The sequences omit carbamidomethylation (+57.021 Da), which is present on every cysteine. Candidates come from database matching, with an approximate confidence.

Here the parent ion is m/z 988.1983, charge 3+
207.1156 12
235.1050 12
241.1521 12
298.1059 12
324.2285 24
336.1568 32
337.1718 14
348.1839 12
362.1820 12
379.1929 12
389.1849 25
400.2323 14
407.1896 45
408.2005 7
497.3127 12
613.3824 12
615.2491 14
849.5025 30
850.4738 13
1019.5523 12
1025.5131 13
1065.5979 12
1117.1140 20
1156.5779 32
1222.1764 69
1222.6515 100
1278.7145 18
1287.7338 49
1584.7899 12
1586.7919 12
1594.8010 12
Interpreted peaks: 1287.73 y11 | 1584.79 y13 | 1117.11 y19++ | 1222.18 y21++ | 1278.71 y22++ | 336.16 b3 | 407.19 b4 | 389.18 b4-H2O | 324.23 internal-IPI
Sequence: TAYAIPILAFAFVCHPEVLPIYSELK 0.60
Observed mass: 2961.573 Da

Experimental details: The sample material stems from Mus musculus. The study asks how dysbiosis (altered gut flora, for example after antibiotic treatment) changes protein levels in mouse liver and kidney, focusing on drug-metabolizing enzymes and transporters relevant to pharmacokinetics. Liver and kidney membrane fractions (crude and plasma membrane), digested and analysed on a TripleTOF 5600 in information-dependent acquisition mode. Sample details: material: liver. Protein cleavage by trypsin. Acquired on TripleTOF 5600.